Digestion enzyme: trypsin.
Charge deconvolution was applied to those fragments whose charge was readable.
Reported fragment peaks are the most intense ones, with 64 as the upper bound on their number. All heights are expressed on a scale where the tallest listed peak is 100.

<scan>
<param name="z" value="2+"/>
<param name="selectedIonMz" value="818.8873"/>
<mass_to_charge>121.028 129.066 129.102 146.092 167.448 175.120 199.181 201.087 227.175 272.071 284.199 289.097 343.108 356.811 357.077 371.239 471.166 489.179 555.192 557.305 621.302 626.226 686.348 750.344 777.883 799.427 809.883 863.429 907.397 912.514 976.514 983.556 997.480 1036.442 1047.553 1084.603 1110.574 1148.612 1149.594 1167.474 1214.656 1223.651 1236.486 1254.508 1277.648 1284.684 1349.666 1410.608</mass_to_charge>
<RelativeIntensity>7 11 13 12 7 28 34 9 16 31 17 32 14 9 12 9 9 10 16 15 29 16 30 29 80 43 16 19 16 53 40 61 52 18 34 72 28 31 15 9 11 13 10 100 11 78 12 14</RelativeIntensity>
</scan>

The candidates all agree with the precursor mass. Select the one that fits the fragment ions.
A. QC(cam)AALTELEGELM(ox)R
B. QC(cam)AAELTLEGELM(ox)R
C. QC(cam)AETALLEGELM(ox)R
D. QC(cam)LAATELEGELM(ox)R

Option: C; peptide: QC(cam)AETALLEGELM(ox)R. Number of matched b and y ions: 6 for A, 6 for B, 10 for C and 5 for D.

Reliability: very strong
Fragment annotation:
175.120: y1
272.071: b2-NH3
289.097: b2
343.108: b3-NH3
371.239: y3-CH4SO
471.166: b4-H2O
489.179: b4
557.305: y5-CH4SO
621.302: y5
686.348: y6-CH4SO
750.344: y6
799.427: y7-CH4SO
809.883: prec-H2O^2
863.429: y7
912.514: y8-CH4SO
976.514: y8
983.556: y9-CH4SO
1047.553: y9
1084.603: y10-CH4SO
1148.612: y10
1277.648: y11
1284.684: y12-CH4SO